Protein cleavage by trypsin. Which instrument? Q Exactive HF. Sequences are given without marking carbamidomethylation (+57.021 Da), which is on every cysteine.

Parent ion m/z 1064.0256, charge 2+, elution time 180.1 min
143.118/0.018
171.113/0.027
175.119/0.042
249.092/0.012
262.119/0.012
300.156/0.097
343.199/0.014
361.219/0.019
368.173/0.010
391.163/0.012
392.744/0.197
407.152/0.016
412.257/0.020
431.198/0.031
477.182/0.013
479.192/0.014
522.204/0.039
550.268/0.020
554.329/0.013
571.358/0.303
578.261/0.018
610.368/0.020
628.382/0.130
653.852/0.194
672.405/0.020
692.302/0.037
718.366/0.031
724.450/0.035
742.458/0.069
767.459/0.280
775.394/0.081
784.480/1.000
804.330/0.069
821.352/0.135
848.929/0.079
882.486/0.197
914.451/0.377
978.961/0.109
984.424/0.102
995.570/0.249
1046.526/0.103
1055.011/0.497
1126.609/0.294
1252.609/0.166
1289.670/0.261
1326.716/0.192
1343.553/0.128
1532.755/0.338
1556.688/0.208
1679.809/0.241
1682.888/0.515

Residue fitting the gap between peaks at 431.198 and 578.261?
The two peaks differ by 147.063; this matches phenylalanine (F), residue mass 147.068.

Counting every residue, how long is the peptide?
18 residues long.

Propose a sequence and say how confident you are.
AVEMFNEYMLDGRPISVR
Assignment confidence: 99%

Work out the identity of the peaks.
y1	175.119
y3	361.219
y5	571.358
y7	784.480
y11 2+	653.852
y12 2+	718.366
y13 2+	775.394
y14 2+	848.929
y15 2+	914.451
y16 2+	978.961
b2	171.113
b3	300.156
b4	431.198
b5	578.261
b6	692.302
b7	821.352
b8	984.424
b11	1343.553
b13	1556.688
y5-NH3	554.329
y7-NH3	767.459
y8-NH3	882.486
y9-NH3	995.570
y10-NH3	1126.609
y11-NH3	1289.670
y13-NH3	1532.755
y14-NH3	1679.809
b7-NH3	804.330
a2	143.118
a5	550.268
precursor-H2O 2+	1055.011
internal FN	262.119
internal FNE	391.163
internal EMFN	522.204